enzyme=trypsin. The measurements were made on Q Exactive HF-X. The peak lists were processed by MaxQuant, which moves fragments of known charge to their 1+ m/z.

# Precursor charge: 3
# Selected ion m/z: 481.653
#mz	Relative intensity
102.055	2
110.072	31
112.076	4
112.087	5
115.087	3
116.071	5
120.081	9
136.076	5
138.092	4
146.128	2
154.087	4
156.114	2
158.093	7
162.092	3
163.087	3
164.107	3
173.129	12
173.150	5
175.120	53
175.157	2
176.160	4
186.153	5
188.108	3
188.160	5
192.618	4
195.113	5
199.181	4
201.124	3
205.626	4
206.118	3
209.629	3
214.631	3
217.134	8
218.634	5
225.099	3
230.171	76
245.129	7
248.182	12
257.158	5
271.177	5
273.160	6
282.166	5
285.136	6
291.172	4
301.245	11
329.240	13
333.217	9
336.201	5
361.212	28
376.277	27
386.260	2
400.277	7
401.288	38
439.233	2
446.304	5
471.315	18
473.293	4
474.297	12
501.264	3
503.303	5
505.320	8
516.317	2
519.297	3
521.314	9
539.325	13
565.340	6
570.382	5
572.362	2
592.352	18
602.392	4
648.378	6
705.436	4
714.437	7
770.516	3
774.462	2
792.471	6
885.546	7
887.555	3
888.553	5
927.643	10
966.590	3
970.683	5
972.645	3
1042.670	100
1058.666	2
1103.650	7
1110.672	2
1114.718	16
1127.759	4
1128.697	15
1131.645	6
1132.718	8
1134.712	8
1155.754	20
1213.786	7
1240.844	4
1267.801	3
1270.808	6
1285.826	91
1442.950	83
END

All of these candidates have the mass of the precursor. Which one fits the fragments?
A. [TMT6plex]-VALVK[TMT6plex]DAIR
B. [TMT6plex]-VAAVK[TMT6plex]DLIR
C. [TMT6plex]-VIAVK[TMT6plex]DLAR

Answer: B

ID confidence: 99%
Annotated peaks:
1042.670	b6
1442.950	precursor
230.171	tag ion
175.120	y1
401.288	y3
1155.754	b7
471.315	b3
1114.718	y8
329.240	b1
301.245	a1
927.643	b5
400.277	b2
158.093	y1-NH3
570.382	b4
271.177	y2-NH3
112.087	imm R-NH3
1127.759	a7
972.645	y6
572.362	internal-VK[TMT6plex]D
516.317	y4